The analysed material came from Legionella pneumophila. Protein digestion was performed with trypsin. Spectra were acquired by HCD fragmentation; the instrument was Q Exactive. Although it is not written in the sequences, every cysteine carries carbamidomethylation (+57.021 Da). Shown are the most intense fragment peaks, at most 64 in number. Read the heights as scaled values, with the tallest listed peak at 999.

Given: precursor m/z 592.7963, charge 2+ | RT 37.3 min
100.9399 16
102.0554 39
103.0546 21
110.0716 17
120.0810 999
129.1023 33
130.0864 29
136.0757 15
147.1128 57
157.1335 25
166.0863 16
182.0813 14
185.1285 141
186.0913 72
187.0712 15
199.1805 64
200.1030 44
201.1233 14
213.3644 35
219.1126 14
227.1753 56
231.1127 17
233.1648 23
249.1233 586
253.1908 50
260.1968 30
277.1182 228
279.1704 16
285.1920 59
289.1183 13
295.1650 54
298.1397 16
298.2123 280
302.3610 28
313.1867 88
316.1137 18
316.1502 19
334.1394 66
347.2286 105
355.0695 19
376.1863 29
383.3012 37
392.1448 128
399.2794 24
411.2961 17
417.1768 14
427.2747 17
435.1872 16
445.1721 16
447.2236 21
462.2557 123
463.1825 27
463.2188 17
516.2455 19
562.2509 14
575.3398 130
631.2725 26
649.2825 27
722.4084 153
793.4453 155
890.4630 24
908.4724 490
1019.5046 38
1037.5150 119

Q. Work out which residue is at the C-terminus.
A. Lysine [K].

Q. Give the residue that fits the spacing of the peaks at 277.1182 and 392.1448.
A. Between the peaks lies a gap of 115.0266, matching aspartate (D), for which the residue mass is 115.0269.

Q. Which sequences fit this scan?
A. FEDAFIDSLK
Match probability: 0.99
Other contenders: none found

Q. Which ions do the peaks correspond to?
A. y1+ (147.1128), y2+ (260.1968), y3+ (347.2286), y4+ (462.2557), y5+ (575.3398), y6+ (722.4084), y7+ (793.4453), y8+ (908.4724), y9+ (1037.5150), b2+ (277.1182), b3+ (392.1448), b4+ (463.1825), y1-H2O+ (129.1023), y1-NH3+ (130.0864), y5-H2O++ (279.1704), y8-H2O+ (890.4630), y9-H2O+ (1019.5046), b4-H2O+ (445.1721), a2+ (249.1233), a4+ (435.1872), int(DA) (187.0712), int(SL) (201.1233), int(AF) (219.1126), int(IDS-H2O) (298.1397), int(EDA) (316.1137), int(IDS) (316.1502), int(DAF) (334.1394), int(FID) (376.1863), int(DAFI) (447.2236), int(FIDS) (463.2188), Imm-E (102.0554), Imm-F (120.0810)

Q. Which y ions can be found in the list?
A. y1, y2, y3, y4, y5, y6, y7, y8 and y9.